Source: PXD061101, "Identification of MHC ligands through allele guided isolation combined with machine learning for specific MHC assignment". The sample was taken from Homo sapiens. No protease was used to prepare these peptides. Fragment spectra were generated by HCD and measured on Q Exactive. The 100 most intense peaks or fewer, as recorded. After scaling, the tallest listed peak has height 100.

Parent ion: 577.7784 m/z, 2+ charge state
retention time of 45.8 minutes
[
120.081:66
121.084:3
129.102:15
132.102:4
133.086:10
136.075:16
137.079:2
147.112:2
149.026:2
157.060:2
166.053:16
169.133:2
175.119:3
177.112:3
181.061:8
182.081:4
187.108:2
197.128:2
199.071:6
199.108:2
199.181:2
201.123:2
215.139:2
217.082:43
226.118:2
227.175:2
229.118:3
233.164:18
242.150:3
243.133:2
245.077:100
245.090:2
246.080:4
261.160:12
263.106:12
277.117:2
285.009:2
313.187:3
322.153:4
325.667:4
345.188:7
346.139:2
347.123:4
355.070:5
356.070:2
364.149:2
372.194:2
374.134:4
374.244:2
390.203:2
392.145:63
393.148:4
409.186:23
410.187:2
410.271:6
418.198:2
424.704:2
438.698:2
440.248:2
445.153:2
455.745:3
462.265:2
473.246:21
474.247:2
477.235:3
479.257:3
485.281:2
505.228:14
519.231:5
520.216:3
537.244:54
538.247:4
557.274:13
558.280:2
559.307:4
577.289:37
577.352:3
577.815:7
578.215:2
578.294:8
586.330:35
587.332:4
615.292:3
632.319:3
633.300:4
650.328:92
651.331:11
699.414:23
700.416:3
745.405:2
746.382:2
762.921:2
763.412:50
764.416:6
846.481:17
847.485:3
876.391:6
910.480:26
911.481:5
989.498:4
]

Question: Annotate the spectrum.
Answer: 120.08 = F immonium, 121.08 = F immonium M+1, 166.05 = y1, 199.18 = internal LL-CO, 217.08 = a2, 227.18 = internal LL, 233.16 = internal FL-CO, 242.15 = internal LQ, 245.08 = b2, 246.08 = b2 M+1, 261.16 = internal FL, 277.12 = internal EF, 322.15 = y2, 325.67 = y5++, 345.19 = y3-CH4SO, 364.15 = a3, 372.19 = internal EFL-H2O, 374.13 = b3-H2O, 374.24 = internal FLL, 390.20 = internal EFL, 392.15 = b3, 393.15 = b3 M+1, 409.19 = y3, 410.19 = y3 M+1, 455.75 = y7++, 473.25 = y4-CH4SO, 474.25 = y4-CH4SO M+1, 477.24 = a4, 485.28 = internal LQSR, 505.23 = b4, 519.23 = y4-H2O, 520.22 = y4-NH3, 537.24 = y4, 538.25 = y4 M+1, 586.33 = y5-CH4SO, 587.33 = y5-CH4SO M+1, 632.32 = y5-H2O, 633.30 = y5-NH3, 650.33 = y5, 651.33 = y5 M+1, 699.41 = y6-CH4SO, 700.42 = y6-CH4SO M+1, 745.41 = y6-H2O, 763.41 = y6, 764.42 = y6 M+1, 846.48 = y7-CH4SO, 847.49 = y7-CH4SO M+1, 910.48 = y7, 911.48 = y7 M+1, 989.50 = b8

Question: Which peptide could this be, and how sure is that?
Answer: DEFLLQSRM[Oxidation]
ID confidence: high

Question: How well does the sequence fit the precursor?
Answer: With a calculated m/z of 577.7792, the error comes to -1.3 ppm.

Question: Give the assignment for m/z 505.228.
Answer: The ion b4 gives the peak at m/z 505.228; it corresponds to the first 4 residues (DEFL), charge 1+.

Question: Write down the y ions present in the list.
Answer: y1, y2, y3, y4, y5, y6 and y7.

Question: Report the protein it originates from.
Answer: F-box only protein 38 (FBXO38, Q6PIJ6), residues 359 to 367.